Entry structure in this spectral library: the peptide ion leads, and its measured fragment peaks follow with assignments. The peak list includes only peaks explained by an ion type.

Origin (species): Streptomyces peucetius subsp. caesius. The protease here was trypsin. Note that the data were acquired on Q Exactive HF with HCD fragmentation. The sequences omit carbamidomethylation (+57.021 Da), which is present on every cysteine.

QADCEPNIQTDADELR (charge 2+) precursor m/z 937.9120
1271.624 [100.0] y11+
947.444 [30.7] y8+
603.307 [24.9] y5+
928.910 [21.5] p-H2O++
819.387 [20.6] y7+
175.120 [20.5] y1+
315.129 [18.7] b3+
417.246 [18.4] y3+
1060.529 [17.1] y9+
212.103 [16.1] internal-PN
586.194 [12.7] b5-H2O+
288.203 [11.5] y2+
1254.595 [11.4] y11-NH3+
298.104 [8.9] b3-NH3+
1174.570 [8.7] y10+
718.333 [8.1] y6+
1675.742 [8.1] y14+
297.118 [7.9] b3-H2O+
290.081 [7.4] internal-CE
1400.660 [6.9] y12+
532.273 [6.8] y4+
276.065 [6.8] internal-DC
458.136 [6.8] b4-NH3+
604.205 [6.7] b5+
200.104 [6.5] b2+
172.109 [6.5] a2+
133.044 [6.0] immonium C(cam)
183.077 [5.5] b2-NH3+
182.093 [5.2] b2-H2O+
403.146 [4.5] internal-TDAD
Reliability: confident, 99%

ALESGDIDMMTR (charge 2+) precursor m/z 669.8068
157.134 [100.0] a2+
185.129 [55.3] b2+
1025.440 [48.0] y9+
538.248 [37.0] y4+
653.274 [26.9] y5+
938.408 [24.9] y8+
1154.483 [23.2] y10+
766.360 [22.8] y6+
175.119 [22.6] y1+
1136.473 [12.2] y10-H2O+
881.389 [10.9] y7+
215.139 [10.6] internal-LE-CO
102.056 [9.8] immonium E
407.208 [9.5] y3+
199.072 [7.9] internal-ES-H2O
276.167 [7.4] y2+
243.135 [6.5] internal-LE
189.087 [6.2] internal-ES-CO
314.171 [6.0] b3+
217.082 [4.7] internal-ES
259.140 [3.8] y2-NH3+
158.093 [3.6] y1-NH3+
112.087 [3.1] immonium R-NH3
157.109 [2.6] y1-H2O+
260.087 [2.5] internal-SGD
Reliability: confident, 99%